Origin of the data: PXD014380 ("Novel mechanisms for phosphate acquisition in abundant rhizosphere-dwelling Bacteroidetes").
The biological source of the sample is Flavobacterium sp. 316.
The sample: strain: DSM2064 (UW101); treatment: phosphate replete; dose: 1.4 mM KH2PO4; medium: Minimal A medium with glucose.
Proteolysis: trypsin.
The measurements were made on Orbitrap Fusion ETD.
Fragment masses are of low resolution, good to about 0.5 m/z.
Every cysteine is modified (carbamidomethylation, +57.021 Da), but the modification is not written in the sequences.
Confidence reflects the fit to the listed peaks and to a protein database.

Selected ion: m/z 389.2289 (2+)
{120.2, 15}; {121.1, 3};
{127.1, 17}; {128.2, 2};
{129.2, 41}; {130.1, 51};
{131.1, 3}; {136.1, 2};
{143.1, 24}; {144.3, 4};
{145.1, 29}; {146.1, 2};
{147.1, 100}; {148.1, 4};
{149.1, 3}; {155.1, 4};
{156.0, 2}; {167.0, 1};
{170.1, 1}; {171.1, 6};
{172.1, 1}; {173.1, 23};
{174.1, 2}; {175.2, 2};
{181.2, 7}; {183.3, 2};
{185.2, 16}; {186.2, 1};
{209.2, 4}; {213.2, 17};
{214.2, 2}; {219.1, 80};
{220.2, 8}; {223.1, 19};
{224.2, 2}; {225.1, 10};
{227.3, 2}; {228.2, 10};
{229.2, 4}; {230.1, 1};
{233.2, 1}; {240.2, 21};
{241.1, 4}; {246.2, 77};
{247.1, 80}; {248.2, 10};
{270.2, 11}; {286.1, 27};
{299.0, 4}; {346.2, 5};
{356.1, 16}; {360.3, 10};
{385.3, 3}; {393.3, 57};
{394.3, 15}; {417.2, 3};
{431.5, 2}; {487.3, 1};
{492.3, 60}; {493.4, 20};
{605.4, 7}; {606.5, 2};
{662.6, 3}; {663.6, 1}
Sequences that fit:
1) DGLVFVK	very high
Formula: C37H60N8O10
Bonds covered: 6 of 6
Matched peaks:
147.1 → y1
247.1 → y4 2+
246.2 → y2
492.3 → y4
393.3 → y3
130.1 → y1-NH3
129.2 → y1-H2O
145.1 → a2
286.1 → b3
173.1 → b2
493.4 → y4 iso1
394.3 → y3 iso1
120.2 → immonium F
228.2 → y2-H2O
605.4 → y5
155.1 → b2-H2O
662.6 → y6
385.3 → b4
606.5 → y5 iso1
663.6 → y6 iso1